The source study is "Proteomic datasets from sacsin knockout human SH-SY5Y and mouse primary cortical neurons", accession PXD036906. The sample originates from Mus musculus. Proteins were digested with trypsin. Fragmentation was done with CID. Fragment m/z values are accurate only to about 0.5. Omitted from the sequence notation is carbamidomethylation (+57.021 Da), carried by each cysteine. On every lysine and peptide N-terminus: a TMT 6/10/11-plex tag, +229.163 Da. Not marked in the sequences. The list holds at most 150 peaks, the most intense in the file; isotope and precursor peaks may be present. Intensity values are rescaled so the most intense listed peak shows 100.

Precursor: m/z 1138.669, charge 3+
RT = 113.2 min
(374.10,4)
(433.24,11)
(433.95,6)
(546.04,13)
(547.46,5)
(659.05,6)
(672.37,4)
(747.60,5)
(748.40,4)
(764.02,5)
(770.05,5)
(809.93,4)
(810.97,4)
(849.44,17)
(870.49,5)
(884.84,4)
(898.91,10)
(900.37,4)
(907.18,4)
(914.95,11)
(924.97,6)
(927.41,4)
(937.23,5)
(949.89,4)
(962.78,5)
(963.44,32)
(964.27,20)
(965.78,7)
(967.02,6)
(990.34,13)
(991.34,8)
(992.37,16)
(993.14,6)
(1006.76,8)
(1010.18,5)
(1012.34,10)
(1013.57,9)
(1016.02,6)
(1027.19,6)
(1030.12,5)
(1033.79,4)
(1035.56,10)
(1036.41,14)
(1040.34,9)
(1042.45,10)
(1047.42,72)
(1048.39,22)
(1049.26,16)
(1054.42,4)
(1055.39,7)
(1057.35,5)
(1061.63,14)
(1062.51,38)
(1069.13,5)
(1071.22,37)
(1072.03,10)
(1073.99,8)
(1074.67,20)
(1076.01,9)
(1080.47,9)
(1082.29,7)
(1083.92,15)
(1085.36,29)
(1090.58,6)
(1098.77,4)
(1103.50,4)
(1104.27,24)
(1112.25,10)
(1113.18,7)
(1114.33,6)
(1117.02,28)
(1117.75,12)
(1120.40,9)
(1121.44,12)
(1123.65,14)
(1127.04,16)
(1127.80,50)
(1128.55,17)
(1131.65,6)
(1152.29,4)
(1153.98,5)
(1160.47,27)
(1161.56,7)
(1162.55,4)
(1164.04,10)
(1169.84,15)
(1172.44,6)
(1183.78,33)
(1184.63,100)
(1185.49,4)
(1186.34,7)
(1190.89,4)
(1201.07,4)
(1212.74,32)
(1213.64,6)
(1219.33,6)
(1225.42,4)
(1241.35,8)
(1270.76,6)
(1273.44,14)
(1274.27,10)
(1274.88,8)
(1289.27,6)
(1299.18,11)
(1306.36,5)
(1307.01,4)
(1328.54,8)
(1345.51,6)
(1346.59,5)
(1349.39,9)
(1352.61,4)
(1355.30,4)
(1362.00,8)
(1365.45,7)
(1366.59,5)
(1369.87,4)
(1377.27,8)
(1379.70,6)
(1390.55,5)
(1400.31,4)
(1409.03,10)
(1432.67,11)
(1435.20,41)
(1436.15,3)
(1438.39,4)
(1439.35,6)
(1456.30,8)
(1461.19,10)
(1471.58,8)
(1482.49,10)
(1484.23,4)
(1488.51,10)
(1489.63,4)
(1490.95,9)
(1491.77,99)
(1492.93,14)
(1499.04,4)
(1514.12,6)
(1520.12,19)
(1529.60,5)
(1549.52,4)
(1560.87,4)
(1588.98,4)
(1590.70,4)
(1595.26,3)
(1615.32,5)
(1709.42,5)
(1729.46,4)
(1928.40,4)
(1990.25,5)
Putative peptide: KLPLTTLAQCLVEGSAILGDDTLLGK
Chance of being right: 0.99
Close rivals: n/a
Modified residues: only the fixed ones
Elemental formula: C144[13C]12H268N33[15N]3O45S
Bond coverage: 11 of 25
From protein: Rho GTPase-activating protein 44 (Arhgap44, Q5SSM3)
Protein's organism: Mus musculus
Precursor neutral mass: 3412.985 Da
Ions assigned: 433.24 y2, 990.34 y7, 1047.42 y8, 1160.47 y9, 849.44 b11^2, 963.44 b13^2, 992.37 b14^2, 1035.56 b15^2, 1071.22 b16^2, 1127.80 b17^2, 1184.63 b18^2, 1212.74 b19^2, 1435.20 b23^2, 1491.77 b24^2, 1520.12 b25^2, 1482.49 b24-H2O^2, 1062.51 b16-H2O^2 or b16-NH3^2, 991.34 y7 M+1, 1048.39 y8 M+1, 1161.56 y9 M+1